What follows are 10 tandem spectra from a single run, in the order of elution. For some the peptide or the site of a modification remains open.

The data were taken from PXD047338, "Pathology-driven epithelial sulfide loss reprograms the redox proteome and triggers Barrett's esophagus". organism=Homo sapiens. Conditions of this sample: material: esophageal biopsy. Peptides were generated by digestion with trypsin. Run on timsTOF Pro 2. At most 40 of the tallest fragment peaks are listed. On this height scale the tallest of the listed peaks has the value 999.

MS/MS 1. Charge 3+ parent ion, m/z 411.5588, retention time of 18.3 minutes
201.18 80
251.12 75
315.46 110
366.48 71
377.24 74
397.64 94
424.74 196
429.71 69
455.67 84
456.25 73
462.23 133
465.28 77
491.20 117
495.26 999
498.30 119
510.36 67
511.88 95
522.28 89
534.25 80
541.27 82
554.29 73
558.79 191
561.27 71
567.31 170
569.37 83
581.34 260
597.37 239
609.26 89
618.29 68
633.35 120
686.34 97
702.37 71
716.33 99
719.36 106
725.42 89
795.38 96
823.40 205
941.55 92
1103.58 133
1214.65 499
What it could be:
1. VREIVRPDPK plus an aluminium ion in place of three protons (+23.958 Da), site not determined [90%]
Peak annotations:
201.18 80 unknown
251.12 75 unknown
315.46 110 unknown
366.48 71 unknown
377.24 74 b6^2
397.64 94 unknown
424.74 196 y7^2
429.71 69 unknown
455.67 84 unknown
456.25 73 unknown
462.23 133 unknown
465.28 77 unknown
491.20 117 unknown
495.26 999 b8^2
498.30 119 b4
510.36 67 unknown
511.88 95 unknown
522.28 89 unknown
534.25 80 unknown
541.27 82 unknown
554.29 73 unknown
558.79 191 y9-NH3^2
561.27 71 unknown
567.31 170 y9^2
569.37 83 a5
581.34 260 unknown
597.37 239 b5
609.26 89 unknown
618.29 68 y5-H2O
633.35 120 unknown
686.34 97 unknown
702.37 71 unknown
716.33 99 unknown
719.36 106 unknown
725.42 89 unknown
795.38 96 unknown
823.40 205 unknown
941.55 92 unknown
1103.58 133 unknown
1214.65 499 unknown

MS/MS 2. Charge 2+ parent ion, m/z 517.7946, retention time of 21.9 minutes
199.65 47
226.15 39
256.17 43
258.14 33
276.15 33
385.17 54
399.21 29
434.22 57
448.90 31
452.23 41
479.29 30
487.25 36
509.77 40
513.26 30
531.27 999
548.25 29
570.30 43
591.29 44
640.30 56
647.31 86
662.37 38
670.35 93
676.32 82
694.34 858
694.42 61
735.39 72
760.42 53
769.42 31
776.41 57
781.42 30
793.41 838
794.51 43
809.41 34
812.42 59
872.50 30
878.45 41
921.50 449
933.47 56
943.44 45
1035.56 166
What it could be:
1. IKVYPGTEK [99%]
Modified residues: none; Theoretical neutral mass: 1033.5808 Da; Error: -5.9 ppm; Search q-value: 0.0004
Peak annotations:
199.65 47 unknown
226.15 39 unknown
256.17 43 unknown
258.14 33 y2-H2O
276.15 33 y2
385.17 54 PGTE internal
399.21 29 unknown
434.22 57 y4
448.90 31 unknown
452.23 41 unknown
479.29 30 unknown
487.25 36 unknown
509.77 40 unknown
513.26 30 y5-H2O
531.27 999 y5
548.25 29 unknown
570.30 43 unknown
591.29 44 unknown
640.30 56 unknown
647.31 86 unknown
662.37 38 unknown
670.35 93 unknown
676.32 82 y6-H2O
694.34 858 y6
694.42 61 unknown
735.39 72 unknown
760.42 53 unknown
769.42 31 unknown
776.41 57 unknown
781.42 30 unknown
793.41 838 y7
794.51 43 unknown
809.41 34 unknown
812.42 59 unknown
872.50 30 unknown
878.45 41 unknown
921.50 449 y8
933.47 56 unknown
943.44 45 unknown
1035.56 166 unknown

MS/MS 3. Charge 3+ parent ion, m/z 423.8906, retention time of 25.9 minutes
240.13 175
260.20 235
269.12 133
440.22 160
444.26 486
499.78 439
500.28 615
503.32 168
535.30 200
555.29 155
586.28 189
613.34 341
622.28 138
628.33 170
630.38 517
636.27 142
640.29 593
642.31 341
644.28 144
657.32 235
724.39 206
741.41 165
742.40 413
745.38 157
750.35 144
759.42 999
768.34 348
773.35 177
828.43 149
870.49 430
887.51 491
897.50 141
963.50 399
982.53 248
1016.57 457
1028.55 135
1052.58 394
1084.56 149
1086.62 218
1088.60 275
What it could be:
1. EAAE(-h2o)KEQELLK [90%]
Modified residues: dehydration on E4; Theoretical neutral mass: 1268.6612 Da; Error: -8.9 ppm; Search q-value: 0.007
Peak annotations:
240.13 175 E(-h2o)K internal
260.20 235 y2
269.12 133 unknown
440.22 160 unknown
444.26 486 y7^2
499.78 439 y8^2
500.28 615 unknown
503.32 168 unknown
535.30 200 y9^2
555.29 155 unknown
586.28 189 unknown
613.34 341 unknown
622.28 138 b6-H2O
628.33 170 unknown
630.38 517 y5
636.27 142 unknown
640.29 593 b6
642.31 341 unknown
644.28 144 unknown
657.32 235 unknown
724.39 206 unknown
741.41 165 y6-H2O
742.40 413 y6-NH3
745.38 157 unknown
750.35 144 b7-H2O
759.42 999 y6
768.34 348 b7
773.35 177 unknown
828.43 149 unknown
870.49 430 y7-NH3
887.51 491 y7
897.50 141 unknown
963.50 399 unknown
982.53 248 unknown
1016.57 457 unknown
1028.55 135 unknown
1052.58 394 unknown
1084.56 149 unknown
1086.62 218 unknown
1088.60 275 unknown

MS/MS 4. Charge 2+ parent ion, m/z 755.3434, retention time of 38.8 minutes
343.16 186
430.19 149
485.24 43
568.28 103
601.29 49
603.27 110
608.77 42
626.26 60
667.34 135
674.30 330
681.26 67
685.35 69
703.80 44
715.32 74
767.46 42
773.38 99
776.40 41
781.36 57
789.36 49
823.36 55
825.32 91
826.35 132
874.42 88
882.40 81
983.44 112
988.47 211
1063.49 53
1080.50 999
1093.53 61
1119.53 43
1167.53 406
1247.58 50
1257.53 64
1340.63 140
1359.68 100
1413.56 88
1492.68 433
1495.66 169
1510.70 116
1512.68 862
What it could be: none found

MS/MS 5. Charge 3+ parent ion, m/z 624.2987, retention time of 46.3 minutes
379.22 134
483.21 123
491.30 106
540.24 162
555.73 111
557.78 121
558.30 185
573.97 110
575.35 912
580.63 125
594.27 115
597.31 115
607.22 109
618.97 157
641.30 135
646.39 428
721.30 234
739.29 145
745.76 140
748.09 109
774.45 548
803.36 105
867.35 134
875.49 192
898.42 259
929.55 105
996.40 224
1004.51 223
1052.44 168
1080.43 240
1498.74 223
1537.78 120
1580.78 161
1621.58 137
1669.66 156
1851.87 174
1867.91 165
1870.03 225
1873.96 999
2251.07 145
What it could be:
1. KSTGS(ph)PTQETQAPFIAK [65%]
2. KS(ph)TGSPTQETQAPFIAK [10%]
3. KST(ph)GSPTQETQAPFIAK [5%]
Peak annotations (top candidate):
379.22 134 y7-NH3^2
483.21 123 unknown
491.30 106 unknown
540.24 162 unknown
555.73 111 unknown
557.78 121 unknown
558.30 185 y10-NH3^2
573.97 110 unknown
575.35 912 y5
580.63 125 unknown
594.27 115 unknown
597.31 115 unknown
607.22 109 unknown
618.97 157 unknown
641.30 135 unknown
646.39 428 y6
721.30 234 b7-H2O
739.29 145 b7
745.76 140 unknown
748.09 109 unknown
774.45 548 y7
803.36 105 unknown
867.35 134 b8
875.49 192 y8
898.42 259 b9-H3PO4
929.55 105 unknown
996.40 224 b9
1004.51 223 unknown
1052.44 168 unknown
1080.43 240 b10-NH3
1498.74 223 unknown
1537.78 120 unknown
1580.78 161 unknown
1621.58 137 unknown
1669.66 156 unknown
1851.87 174 unknown
1867.91 165 unknown
1870.03 225 unknown
1873.96 999 unknown
2251.07 145 unknown

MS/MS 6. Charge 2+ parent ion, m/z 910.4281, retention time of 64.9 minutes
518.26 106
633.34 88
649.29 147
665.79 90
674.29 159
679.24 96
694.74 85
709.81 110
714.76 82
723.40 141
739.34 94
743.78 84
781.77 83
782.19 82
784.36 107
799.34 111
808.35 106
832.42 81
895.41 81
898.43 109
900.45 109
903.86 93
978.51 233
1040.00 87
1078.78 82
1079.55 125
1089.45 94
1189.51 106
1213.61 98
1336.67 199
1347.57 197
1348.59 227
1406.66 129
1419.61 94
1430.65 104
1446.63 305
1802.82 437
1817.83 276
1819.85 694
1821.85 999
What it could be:
1. VLSAM(ox)INSNDDNGVLAGN [85%]
Modified residues: oxidation on M5; Theoretical neutral mass: 1818.8418 Da; Error: -0.1 ppm; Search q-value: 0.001
Peak annotations:
518.26 106 b5
633.34 88 unknown
649.29 147 unknown
665.79 90 unknown
674.29 159 unknown
679.24 96 unknown
694.74 85 unknown
709.81 110 unknown
714.76 82 unknown
723.40 141 unknown
739.34 94 unknown
743.78 84 unknown
781.77 83 unknown
782.19 82 unknown
784.36 107 unknown
799.34 111 unknown
808.35 106 unknown
832.42 81 b8
895.41 81 unknown
898.43 109 unknown
900.45 109 unknown
903.86 93 unknown
978.51 233 unknown
1040.00 87 unknown
1078.78 82 unknown
1079.55 125 unknown
1089.45 94 unknown
1189.51 106 y12
1213.61 98 unknown
1336.67 199 unknown
1347.57 197 b13
1348.59 227 b13+i
1406.66 129 unknown
1419.61 94 unknown
1430.65 104 unknown
1446.63 305 b14
1802.82 437 unknown
1817.83 276 unknown
1819.85 694 unknown
1821.85 999 unknown

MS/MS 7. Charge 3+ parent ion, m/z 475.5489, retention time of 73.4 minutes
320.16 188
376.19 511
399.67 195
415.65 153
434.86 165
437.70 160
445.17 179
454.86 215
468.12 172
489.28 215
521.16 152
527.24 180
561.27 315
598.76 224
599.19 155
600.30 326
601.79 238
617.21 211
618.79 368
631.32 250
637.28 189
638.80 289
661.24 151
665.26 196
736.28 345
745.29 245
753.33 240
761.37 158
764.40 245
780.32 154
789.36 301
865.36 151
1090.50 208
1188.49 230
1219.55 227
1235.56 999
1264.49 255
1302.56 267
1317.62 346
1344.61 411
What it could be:
1. STDYGIFQINSR + an aluminium ion in place of three protons (+23.958 Da) (site open) [40%]
Peak annotations:
320.16 188 unknown
376.19 511 y3
399.67 195 unknown
415.65 153 unknown
434.86 165 unknown
437.70 160 unknown
445.17 179 unknown
454.86 215 unknown
468.12 172 unknown
489.28 215 y4
521.16 152 unknown
527.24 180 unknown
561.27 315 unknown
598.76 224 unknown
599.19 155 unknown
600.30 326 unknown
601.79 238 unknown
617.21 211 unknown
618.79 368 y10^2
631.32 250 unknown
637.28 189 unknown
638.80 289 unknown
661.24 151 b6
665.26 196 unknown
736.28 345 unknown
745.29 245 unknown
753.33 240 unknown
761.37 158 unknown
764.40 245 y6
780.32 154 unknown
789.36 301 unknown
865.36 151 unknown
1090.50 208 unknown
1188.49 230 unknown
1219.55 227 unknown
1235.56 999 unknown
1264.49 255 unknown
1302.56 267 unknown
1317.62 346 unknown
1344.61 411 unknown

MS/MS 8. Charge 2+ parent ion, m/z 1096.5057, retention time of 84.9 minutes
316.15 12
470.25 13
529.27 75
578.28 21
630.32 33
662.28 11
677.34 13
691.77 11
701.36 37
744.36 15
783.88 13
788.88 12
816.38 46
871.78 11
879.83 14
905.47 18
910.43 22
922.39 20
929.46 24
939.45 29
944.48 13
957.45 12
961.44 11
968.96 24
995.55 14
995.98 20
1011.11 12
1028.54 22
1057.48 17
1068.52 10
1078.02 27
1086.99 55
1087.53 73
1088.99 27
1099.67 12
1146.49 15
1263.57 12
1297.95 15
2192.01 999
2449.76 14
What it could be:
1. SDLGPSYGGW(ox)QVLDATPQER [35%]
Peak annotations:
316.15 12 b3
470.25 13 unknown
529.27 75 y4
578.28 21 unknown
630.32 33 y5
662.28 11 unknown
677.34 13 unknown
691.77 11 unknown
701.36 37 y6
744.36 15 unknown
783.88 13 unknown
788.88 12 unknown
816.38 46 y7
871.78 11 unknown
879.83 14 unknown
905.47 18 unknown
910.43 22 y16^2
922.39 20 unknown
929.46 24 y8
939.45 29 unknown
944.48 13 unknown
957.45 12 unknown
961.44 11 unknown
968.96 24 unknown
995.55 14 unknown
995.98 20 unknown
1011.11 12 unknown
1028.54 22 y9
1057.48 17 unknown
1068.52 10 unknown
1078.02 27 unknown
1086.99 55 unknown
1087.53 73 prec-H2O^2
1088.99 27 unknown
1099.67 12 unknown
1146.49 15 b11-H2O
1263.57 12 b12
1297.95 15 unknown
2192.01 999 prec
2449.76 14 unknown

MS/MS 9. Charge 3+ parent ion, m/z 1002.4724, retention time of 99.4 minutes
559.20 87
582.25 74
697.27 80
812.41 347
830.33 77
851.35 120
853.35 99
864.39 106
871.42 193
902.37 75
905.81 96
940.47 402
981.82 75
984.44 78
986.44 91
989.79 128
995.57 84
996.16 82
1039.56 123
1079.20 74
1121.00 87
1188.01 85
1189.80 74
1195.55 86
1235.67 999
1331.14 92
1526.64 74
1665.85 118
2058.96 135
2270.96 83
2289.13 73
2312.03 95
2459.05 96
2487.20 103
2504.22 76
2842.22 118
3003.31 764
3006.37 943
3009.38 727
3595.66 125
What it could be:
1. VW(diox)EYSSSIQNSDNDLPVVQGSSSFSLK [35%]
Peak annotations:
559.20 87 unknown
582.25 74 unknown
697.27 80 b5
812.41 347 y8
830.33 77 unknown
851.35 120 unknown
853.35 99 unknown
864.39 106 unknown
871.42 193 unknown
902.37 75 unknown
905.81 96 unknown
940.47 402 y9
981.82 75 unknown
984.44 78 b8
986.44 91 unknown
989.79 128 unknown
995.57 84 unknown
996.16 82 unknown
1039.56 123 unknown
1079.20 74 unknown
1121.00 87 unknown
1188.01 85 unknown
1189.80 74 unknown
1195.55 86 unknown
1235.67 999 y12
1331.14 92 unknown
1526.64 74 unknown
1665.85 118 unknown
2058.96 135 unknown
2270.96 83 unknown
2289.13 73 unknown
2312.03 95 unknown
2459.05 96 unknown
2487.20 103 unknown
2504.22 76 unknown
2842.22 118 b26-NH3
3003.31 764 unknown
3006.37 943 unknown
3009.38 727 unknown
3595.66 125 unknown

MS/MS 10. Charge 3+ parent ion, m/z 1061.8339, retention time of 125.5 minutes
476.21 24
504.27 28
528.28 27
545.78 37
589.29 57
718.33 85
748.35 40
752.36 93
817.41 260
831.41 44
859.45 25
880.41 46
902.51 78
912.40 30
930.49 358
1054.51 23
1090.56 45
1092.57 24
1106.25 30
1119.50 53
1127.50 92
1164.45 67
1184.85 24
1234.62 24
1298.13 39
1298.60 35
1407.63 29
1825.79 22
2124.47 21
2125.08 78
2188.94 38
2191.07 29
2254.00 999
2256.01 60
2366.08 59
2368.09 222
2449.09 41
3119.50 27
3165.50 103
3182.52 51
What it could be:
1. AFADALEVIPMALSENSGM(diox)NPIQTM(ox)TEVR [35%]
Peak annotations:
476.21 24 b5
504.27 28 y4
528.28 27 unknown
545.78 37 y9^2
589.29 57 b6
718.33 85 b7
748.35 40 unknown
752.36 93 y6
817.41 260 b8
831.41 44 unknown
859.45 25 unknown
880.41 46 y7
902.51 78 unknown
912.40 30 y16-H2O^2
930.49 358 b9
1054.51 23 unknown
1090.56 45 y9
1092.57 24 unknown
1106.25 30 unknown
1119.50 53 unknown
1127.50 92 y20^2
1164.45 67 unknown
1184.85 24 unknown
1234.62 24 unknown
1298.13 39 unknown
1298.60 35 unknown
1407.63 29 y12-NH3
1825.79 22 unknown
2124.47 21 unknown
2125.08 78 unknown
2188.94 38 unknown
2191.07 29 unknown
2254.00 999 y20
2256.01 60 unknown
2366.08 59 unknown
2368.09 222 unknown
2449.09 41 y22-NH3
3119.50 27 unknown
3165.50 103 unknown
3182.52 51 unknown